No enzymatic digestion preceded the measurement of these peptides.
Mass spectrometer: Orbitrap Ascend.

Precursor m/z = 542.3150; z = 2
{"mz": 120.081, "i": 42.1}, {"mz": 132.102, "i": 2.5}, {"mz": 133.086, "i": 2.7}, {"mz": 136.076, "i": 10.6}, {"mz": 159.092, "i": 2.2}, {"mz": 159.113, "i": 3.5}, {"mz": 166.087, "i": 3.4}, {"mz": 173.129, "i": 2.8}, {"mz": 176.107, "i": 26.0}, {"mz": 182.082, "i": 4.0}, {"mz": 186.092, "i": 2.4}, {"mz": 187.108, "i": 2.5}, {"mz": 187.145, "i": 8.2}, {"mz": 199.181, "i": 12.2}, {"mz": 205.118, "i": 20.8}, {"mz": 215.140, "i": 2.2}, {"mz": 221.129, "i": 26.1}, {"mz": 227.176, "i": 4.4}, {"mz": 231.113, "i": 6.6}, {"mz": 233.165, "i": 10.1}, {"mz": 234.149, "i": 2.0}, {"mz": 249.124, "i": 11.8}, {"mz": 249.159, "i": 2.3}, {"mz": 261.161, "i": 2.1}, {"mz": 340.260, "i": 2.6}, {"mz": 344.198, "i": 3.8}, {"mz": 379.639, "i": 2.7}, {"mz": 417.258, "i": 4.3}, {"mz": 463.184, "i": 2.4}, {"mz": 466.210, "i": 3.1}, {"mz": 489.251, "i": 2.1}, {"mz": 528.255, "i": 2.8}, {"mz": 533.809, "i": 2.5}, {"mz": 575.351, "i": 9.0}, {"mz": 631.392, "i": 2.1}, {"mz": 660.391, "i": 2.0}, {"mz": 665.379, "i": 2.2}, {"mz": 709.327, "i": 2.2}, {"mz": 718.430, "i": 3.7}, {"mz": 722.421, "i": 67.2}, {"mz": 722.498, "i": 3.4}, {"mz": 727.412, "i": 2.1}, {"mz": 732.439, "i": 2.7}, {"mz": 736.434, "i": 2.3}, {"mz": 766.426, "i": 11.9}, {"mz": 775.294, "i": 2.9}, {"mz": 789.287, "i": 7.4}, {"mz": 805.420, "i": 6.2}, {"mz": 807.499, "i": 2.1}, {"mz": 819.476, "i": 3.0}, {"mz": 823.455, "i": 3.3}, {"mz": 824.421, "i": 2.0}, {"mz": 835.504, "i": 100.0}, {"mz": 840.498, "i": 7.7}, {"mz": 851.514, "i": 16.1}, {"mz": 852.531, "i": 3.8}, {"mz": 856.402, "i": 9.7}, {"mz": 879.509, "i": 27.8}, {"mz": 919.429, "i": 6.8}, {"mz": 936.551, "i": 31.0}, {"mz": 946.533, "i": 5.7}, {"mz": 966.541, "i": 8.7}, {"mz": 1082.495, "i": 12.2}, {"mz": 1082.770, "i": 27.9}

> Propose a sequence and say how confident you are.
FTIFRTISV
Certainty: 99%
Close rivals: none

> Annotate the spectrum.
imm F at 120.081, y2-H2O at 187.108, int(TI-CO) at 187.145, y2 at 205.118, int(TI) at 215.140, a2 at 221.129, b2-H2O at 231.113, int(IF-CO) at 233.165, b2 at 249.124, int(IF) at 261.161, b3-H2O at 344.198, y5 at 575.351, b5 at 665.379, y6 at 722.421, b6 at 766.426, y7 at 835.504, a7 at 851.514, b7 at 879.509, y8 at 936.551, b8 at 966.541

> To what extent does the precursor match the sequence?
The calculated m/z comes out at 542.3135, for an error of +2.8 ppm.

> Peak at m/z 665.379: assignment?
Peak m/z 665.379 -> b5: the first 5 residues (FTIFR), charge 1+.

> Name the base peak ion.
Peak at m/z 835.504, assigned y7: the last 7 residues (IFRTISV), charge 1+.

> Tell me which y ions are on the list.
y2, y5, y6, y7 and y8.